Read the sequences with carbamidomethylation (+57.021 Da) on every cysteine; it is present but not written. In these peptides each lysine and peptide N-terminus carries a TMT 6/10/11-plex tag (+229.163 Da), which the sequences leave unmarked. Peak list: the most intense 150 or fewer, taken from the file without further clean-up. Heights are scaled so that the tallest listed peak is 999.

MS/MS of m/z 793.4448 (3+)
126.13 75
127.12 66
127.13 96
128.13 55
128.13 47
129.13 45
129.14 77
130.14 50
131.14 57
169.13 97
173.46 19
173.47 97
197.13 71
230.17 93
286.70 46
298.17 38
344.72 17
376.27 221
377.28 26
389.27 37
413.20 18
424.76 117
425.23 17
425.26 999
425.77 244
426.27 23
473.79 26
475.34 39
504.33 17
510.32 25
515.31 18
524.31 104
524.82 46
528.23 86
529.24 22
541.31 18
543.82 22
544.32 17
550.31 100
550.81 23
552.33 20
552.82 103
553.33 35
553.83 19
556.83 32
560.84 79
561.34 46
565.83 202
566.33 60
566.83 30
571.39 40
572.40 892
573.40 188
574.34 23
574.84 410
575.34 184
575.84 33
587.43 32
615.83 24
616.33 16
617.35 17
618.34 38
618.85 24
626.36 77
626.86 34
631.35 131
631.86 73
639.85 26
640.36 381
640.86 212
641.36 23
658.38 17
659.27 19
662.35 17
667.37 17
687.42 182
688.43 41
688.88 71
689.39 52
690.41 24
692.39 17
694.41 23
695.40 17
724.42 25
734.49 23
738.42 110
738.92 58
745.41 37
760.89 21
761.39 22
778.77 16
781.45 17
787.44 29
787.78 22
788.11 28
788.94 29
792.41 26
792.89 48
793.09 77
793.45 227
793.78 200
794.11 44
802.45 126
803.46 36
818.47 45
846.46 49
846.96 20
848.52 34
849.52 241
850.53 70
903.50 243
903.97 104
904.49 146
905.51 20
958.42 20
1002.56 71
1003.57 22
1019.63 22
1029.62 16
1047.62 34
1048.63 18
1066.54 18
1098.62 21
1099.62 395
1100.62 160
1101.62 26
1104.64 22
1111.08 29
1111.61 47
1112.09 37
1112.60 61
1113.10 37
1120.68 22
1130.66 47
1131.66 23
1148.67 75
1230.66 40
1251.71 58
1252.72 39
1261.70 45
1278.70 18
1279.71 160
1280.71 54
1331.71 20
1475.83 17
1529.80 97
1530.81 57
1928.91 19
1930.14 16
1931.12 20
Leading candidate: KFDPTTMPVTDDPVK (99%)
Formula: C99[13C]12H179N20[15N]3O31S; Share of listed intensity explained: 78%; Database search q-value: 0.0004; Source protein: Uncharacterized protein (CTHT_0032500, G0S574); Protein positions: 74-88; Order not fixed by the main ion series: none
What each peak is:
376.27 y1 +K
475.34 y2 +V
572.40 y3 +P
286.70 y3++
687.42 y4 +D
802.45 y5 +D
903.50 y6 +T
1002.56 y7 +V
1099.62 y8 +P
550.31 y8++
1230.66 y9 +M
615.83 y9++
1331.71 y10 +T
1529.80 y12 +PT
587.43 b1 +K
734.49 b2 +F
849.52 b3 +D
425.26 b3++
473.79 b4++ +P
1047.62 b5 +T
524.31 b5++
1148.67 b6 +T
574.84 b6++
1279.71 b7 +M
640.36 b7++
688.88 b8++ +P
1475.83 b9 +V
738.42 b9++
788.94 b10++ +T
846.46 b11++ +D
903.97 b12++ +D
541.31 y8-H2O++
1029.62 b5-H2O
515.31 b5-H2O++
1130.66 b6-H2O
565.83 b6-H2O++
1261.70 b7-H2O
631.35 b7-H2O++
1019.63 a5
1251.71 a7
787.44 p-H2O+++
169.13 int PV-CO
197.13 int PV
298.17 int PVT
413.20 int PVTD
528.23 int PVTDD
230.17 cleaved tag
126.13 reporter
127.12 reporter
127.13 reporter
128.13 reporter
128.13 reporter
129.13 reporter
129.14 reporter
130.14 reporter
131.14 reporter
377.28 y1 13C
425.77 b3++ 13C
426.27 b3++ 13C2
524.82 b5++ 13C
529.24 int PVTDD 13C
550.81 y8++ 13C
566.33 b6-H2O++ 13C
566.83 b6-H2O++ 13C2
573.40 y3 13C
575.34 b6++ 13C
575.84 b6++ 13C2
616.33 y9++ 13C
631.86 b7-H2O++ 13C
640.86 b7++ 13C
641.36 b7++ 13C2
688.43 y4 13C
689.39 b8++ 13C
738.92 b9++ 13C
787.78 p-H2O+++ 13C
788.11 p-H2O+++ 13C2
803.46 y5 13C
846.96 b11++ 13C
850.53 b3 13C
1003.57 y7 13C
1048.63 b5 13C
1100.62 y8 13C
1101.62 y8 13C2
1131.66 b6-H2O 13C
1252.72 a7 13C
1280.71 b7 13C
1530.81 y12 13C

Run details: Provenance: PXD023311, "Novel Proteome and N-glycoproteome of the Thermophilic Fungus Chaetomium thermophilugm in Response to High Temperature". Organism(s): Thermochaetoides thermophila. Conditions of this sample: strain: CGMCC 3.17990; material: mycelium; medium: CCM medium; time: 3 days growth; temperature: 30, 50 and 55 °C mixed in one TMT set; fraction: 2. Proteins were cut into peptides with trypsin. Mass spectrometer Q Exactive Plus, fragmentation HCD.